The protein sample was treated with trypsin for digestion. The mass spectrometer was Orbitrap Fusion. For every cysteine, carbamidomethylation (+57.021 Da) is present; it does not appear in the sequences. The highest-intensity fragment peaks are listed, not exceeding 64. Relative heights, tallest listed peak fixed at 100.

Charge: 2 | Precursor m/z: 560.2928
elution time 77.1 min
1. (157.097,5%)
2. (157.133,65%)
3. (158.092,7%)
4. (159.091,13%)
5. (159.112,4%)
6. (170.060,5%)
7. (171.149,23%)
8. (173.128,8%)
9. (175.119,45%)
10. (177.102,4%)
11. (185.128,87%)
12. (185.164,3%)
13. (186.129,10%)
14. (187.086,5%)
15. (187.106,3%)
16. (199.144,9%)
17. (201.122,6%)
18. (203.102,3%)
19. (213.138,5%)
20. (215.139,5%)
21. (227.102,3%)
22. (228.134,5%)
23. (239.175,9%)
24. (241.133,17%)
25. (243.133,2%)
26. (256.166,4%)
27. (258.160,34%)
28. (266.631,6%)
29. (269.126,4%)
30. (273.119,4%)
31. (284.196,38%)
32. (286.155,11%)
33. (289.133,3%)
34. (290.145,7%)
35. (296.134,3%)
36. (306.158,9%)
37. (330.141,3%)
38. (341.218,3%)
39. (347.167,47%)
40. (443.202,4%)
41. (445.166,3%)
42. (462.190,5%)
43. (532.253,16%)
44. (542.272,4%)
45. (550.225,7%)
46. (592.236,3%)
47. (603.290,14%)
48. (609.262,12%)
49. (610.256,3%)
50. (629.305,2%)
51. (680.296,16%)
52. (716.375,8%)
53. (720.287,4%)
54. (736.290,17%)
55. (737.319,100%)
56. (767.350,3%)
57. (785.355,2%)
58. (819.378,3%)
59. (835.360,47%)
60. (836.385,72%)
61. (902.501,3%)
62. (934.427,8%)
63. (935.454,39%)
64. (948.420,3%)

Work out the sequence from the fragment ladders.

With a charge of 2+, the precursor at m/z 560.2928 amounts to 1118.571 Da as a neutral molecule.

y-ion ladder, read starting at the C-terminus, from H2O plus a proton (19.018):
y1 175.119: +156.101 = R
y2 290.145: +115.026 = D
y3 347.167: +57.022 = G
y4 462.190: +115.023 = D
y5 609.262: +147.072 = F
y6 680.296: +71.034 = A
y7 737.319: +57.023 = G
y8 836.385: +99.066 = V
y9 935.454: +99.069 = V
From the last y ion up to MH+: 184.12 = maybe A + L/I; order not shown

With a proton (1.007) as the starting point, the b ladder from the N-terminus reads:
b2 185.128: +184.121 = maybe A + L/I; order not shown
b3 284.196: +99.068 = V

Putting the steps together: [gap 184.121]VVGAFDGDR. This is not a full sequence.

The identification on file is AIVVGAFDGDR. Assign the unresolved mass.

- AI: calculated 184.121, observed 184.121
Peptide mass: 1118.572 Da (calculated).

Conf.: 99%
Fragment matches:
m/z 175.119: y1
m/z 290.145: y2
m/z 347.167: y3
m/z 462.190: y4
m/z 609.262: y5
m/z 680.296: y6
m/z 737.319: y7
m/z 836.385: y8
m/z 935.454: y9
m/z 185.128: b2
m/z 284.196: b3
m/z 158.092: y1-NH3
m/z 273.119: y2-NH3
m/z 330.141: y3-NH3
m/z 445.166: y4-NH3
m/z 592.236: y5-NH3
m/z 720.287: y7-NH3
m/z 157.133: a2
m/z 157.097: VG internal
m/z 171.149: VV-CO internal
m/z 199.144: VV internal
m/z 228.134: VGA internal
m/z 256.166: VVG internal
Another precursor seems to contribute: GTHFVSSSYIAPEMR [z=3] - b3 296.134, y2 306.158, b4 443.202, y4 532.253, b5 542.272, y5 603.290, b6 629.305, y6 716.375